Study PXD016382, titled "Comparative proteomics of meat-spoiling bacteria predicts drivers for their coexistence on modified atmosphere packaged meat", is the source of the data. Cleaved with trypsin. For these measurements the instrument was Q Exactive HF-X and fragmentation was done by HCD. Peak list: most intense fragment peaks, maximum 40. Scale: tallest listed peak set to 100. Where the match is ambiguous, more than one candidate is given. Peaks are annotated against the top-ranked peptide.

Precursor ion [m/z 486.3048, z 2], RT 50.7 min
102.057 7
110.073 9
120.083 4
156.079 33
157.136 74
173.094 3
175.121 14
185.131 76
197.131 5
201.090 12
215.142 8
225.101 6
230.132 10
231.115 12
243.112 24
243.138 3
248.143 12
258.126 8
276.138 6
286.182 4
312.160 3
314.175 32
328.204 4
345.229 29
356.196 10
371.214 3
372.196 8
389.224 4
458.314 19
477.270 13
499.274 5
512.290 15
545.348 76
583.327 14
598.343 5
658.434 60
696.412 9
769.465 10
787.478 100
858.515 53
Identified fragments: y1 +R 175.121, y3 +GL 345.229, y4 +L 458.314, y5 +S 545.348, y6 +L 658.434, y7 +E 787.478, y8 +A 858.515, b2 +LA 185.131, b3 +E 314.175, y3-17 328.204, y7-18 769.465, a2 157.136, a3 286.182, AE-28 internal 173.094, AE internal 201.090, EL-28 internal 215.142, EL internal 243.138, immonium E 102.057
Proposed sequence: LAELSLGLR
Certainty: confident
Calculated monoisotopic mass: 970.5811 Da
Precursor error: +14.3 ppm
Matched intensity: 73%
Bonds covered: 7 of 8
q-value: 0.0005
Observed mass: 970.595 Da